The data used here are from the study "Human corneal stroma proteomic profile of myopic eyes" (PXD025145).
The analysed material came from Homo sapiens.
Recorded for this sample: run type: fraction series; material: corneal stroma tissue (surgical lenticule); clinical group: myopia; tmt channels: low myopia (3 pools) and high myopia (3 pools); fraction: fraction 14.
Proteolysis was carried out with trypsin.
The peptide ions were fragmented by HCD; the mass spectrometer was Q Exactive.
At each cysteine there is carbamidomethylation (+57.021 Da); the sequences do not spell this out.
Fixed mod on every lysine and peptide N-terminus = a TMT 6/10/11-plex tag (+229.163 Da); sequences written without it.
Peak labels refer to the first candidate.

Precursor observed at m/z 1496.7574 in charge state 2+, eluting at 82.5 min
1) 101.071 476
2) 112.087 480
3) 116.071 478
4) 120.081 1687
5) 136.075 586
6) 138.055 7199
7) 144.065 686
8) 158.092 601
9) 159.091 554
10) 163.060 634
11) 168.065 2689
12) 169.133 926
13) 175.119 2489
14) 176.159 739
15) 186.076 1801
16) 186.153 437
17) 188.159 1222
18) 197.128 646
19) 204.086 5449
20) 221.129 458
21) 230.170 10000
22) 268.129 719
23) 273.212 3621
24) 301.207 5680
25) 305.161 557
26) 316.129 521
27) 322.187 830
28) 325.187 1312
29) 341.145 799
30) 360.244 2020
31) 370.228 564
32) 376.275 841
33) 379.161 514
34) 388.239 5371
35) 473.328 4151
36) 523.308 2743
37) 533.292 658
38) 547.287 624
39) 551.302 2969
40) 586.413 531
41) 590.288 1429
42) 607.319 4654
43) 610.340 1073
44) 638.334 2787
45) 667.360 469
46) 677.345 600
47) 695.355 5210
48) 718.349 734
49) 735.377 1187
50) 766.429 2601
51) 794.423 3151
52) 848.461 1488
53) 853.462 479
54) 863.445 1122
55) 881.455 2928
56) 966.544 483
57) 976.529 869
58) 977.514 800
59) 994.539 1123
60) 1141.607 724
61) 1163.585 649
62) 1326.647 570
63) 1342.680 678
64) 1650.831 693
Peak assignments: 175.119 -> y1 +R, 322.187 -> y2 +F, 607.319 -> y5 +PST, 735.377 -> y6 +Q, 848.461 -> y7 +I, 1163.585 -> y9 +WE, 1326.647 -> y10 +Y, 1650.831 -> y13 +PVQ, 301.207 -> b1 +A, 388.239 -> b2 +S, 551.302 -> b3 +Y, 638.334 -> b4 +S, 695.355 -> b5 +G, 794.423 -> b6 +V, 881.455 -> b7 +S, 994.539 -> b8 +L, 1141.607 -> b9 +F, 1342.680 -> b11 +SN, 158.092 -> y1-NH3, 305.161 -> y2-NH3, 590.288 -> y5-NH3, 718.349 -> y6-NH3, 370.228 -> b2-H2O, 533.292 -> b3-H2O, 677.345 -> b5-H2O, 863.445 -> b7-H2O, 976.529 -> b8-H2O, 273.212 -> a1, 360.244 -> a2, 523.308 -> a3, 610.340 -> a4, 667.360 -> a5, 766.429 -> a6, 853.462 -> a7, 966.544 -> a8, 169.133 -> PV-CO internal, 197.128 -> PV internal, 316.129 -> WE internal, 325.187 -> PVQ internal, 101.071 -> imm Q, 112.087 -> imm R-NH3, 120.081 -> imm F, 136.075 -> imm Y, 159.091 -> imm W, 230.170 -> whole tag
Leading candidate: ASYSGVSLFSNPVQYWEIQPSTFR
How sure: 0.99
Modified residues: only the fixed ones; Molecular formula: C136[13C]4H203N32[15N]O40; Matched intensity: 72%; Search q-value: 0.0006; Taxon: Homo sapiens; Neutral mass: 2991.500 Da; Order not shown by the fragments: S10-N11, P12-Q14, W16-E17, P20-T22